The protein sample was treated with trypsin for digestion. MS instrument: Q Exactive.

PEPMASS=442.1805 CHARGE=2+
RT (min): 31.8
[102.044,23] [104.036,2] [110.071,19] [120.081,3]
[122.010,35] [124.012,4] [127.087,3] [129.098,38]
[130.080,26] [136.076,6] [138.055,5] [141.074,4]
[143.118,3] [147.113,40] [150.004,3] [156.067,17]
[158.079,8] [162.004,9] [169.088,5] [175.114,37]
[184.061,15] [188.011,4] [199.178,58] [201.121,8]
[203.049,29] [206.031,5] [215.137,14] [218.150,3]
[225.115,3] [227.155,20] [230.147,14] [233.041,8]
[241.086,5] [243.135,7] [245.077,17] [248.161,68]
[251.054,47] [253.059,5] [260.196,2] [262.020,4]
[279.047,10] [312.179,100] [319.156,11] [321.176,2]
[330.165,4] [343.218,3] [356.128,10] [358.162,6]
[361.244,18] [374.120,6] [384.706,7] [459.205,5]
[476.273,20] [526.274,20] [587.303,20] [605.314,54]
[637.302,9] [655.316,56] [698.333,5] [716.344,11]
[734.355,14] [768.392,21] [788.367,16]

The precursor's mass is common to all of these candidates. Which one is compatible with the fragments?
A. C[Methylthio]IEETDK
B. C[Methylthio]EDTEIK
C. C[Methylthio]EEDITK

C, C[Methylthio]EEDITK. b and y ions that find a matching peak: 2 for A, 5 for B and 7 for C.

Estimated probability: 0.99
Peak labels: 122.010 -> a1 | 147.113 -> y1 | 230.147 -> y2-H2O | 248.161 -> y2 | 251.054 -> a2 | 279.047 -> b2 | 330.165 -> internal-DIT | 358.162 -> internal-EDI | 361.244 -> y3 | 374.120 -> internal-EED | 459.205 -> internal-EDIT | 476.273 -> y4 | 587.303 -> y5-H2O | 605.314 -> y5 | 716.344 -> y6-H2O | 734.355 -> y6